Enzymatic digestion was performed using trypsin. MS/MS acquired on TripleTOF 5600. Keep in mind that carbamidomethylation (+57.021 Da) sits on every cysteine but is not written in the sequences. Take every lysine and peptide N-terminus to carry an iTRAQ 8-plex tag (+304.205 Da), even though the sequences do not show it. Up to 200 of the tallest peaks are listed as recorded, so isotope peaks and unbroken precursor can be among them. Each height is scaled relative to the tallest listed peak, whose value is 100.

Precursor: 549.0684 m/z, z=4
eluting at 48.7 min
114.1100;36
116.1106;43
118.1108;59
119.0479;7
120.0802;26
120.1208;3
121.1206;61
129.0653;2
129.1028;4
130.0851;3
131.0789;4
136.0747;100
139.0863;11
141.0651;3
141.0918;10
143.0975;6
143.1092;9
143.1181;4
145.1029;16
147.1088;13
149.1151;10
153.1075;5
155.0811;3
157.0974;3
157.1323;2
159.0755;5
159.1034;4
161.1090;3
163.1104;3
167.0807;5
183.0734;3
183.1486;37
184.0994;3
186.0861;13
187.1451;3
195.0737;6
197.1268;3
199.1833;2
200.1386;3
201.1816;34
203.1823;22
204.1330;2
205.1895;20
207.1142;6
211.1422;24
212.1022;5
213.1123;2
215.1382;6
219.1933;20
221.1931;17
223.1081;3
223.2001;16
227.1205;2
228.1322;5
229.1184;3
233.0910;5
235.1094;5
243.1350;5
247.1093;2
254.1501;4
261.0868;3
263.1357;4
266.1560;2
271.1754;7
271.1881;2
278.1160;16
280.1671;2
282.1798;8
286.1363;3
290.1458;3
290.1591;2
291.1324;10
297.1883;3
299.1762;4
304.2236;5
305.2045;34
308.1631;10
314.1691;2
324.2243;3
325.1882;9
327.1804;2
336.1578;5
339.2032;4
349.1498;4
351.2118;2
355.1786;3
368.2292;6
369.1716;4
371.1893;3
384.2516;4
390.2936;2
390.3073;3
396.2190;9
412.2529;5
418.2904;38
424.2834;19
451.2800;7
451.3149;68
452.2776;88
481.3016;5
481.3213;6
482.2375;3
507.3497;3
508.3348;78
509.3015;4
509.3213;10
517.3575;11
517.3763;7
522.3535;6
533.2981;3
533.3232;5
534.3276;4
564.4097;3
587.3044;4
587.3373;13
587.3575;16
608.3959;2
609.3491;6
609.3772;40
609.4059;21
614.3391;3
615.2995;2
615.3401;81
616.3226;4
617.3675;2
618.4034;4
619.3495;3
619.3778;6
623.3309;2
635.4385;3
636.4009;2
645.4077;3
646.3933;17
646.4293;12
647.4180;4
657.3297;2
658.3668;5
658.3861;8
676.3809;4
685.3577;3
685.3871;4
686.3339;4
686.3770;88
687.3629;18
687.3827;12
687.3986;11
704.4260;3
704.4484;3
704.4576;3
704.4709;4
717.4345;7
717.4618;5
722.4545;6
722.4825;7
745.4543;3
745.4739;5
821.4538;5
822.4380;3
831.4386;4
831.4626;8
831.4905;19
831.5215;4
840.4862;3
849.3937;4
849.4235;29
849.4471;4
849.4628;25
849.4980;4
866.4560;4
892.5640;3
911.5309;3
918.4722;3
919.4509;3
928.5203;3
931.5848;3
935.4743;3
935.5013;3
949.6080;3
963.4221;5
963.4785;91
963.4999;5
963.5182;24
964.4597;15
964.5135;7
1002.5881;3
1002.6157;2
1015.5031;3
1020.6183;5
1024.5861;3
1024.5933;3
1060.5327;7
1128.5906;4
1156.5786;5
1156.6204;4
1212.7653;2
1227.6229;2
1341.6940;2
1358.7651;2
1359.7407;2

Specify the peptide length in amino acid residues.
Peptide length = 15 residues.

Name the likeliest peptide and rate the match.
FYAYNPLAGGLLTGK
Confidence: 99%

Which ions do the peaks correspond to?
451.3149 (y1), 508.3348 (y2), 609.3772 (y3), 892.5640 (y6), 1020.6183 (y8), 452.2776 (b1), 615.3401 (b2), 686.3770 (b3), 849.4471 (b4), 963.4785 (b5), 1060.5327 (b6), 704.4576 (y4-H2O), 931.5848 (y7-H2O), 1002.6157 (y8-H2O), 1156.5786 (b7-NH3), 1227.6229 (b8-NH3), 424.2834 (a1), 658.3861 (a3), 129.0653 (int. AG), 131.0789 (int. TG-CO), 141.0651 (int. TG-H2O), 159.0755 (int. TG), 183.1486 (int. PL-CO), 186.0861 (int. AGG), 197.1268 (int. LT-H2O), 211.1422 (int. PL), 212.1022 (int. NP), 215.1382 (int. LT), 228.1322 (int. GGL), 282.1798 (int. PLA), 349.1498 (int. AYN), 396.2190 (int. NPLA), 509.3015 (int. PLAGGL), 136.0747 (Y immonium), 114.1100 (reporter ion), 116.1106 (reporter ion), 118.1108 (reporter ion), 120.1208 (reporter ion), 121.1206 (reporter ion), 687.3827 (b3 M+1)

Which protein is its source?
NADP-dependent oxidoreductase domain-containing protein (A0ABI7ZPU9), residues 196 to 210.

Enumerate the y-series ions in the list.
y1, y2, y3, y6 and y8.

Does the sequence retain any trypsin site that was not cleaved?
It has none.

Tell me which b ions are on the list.
b1, b2, b3, b4, b5 and b6.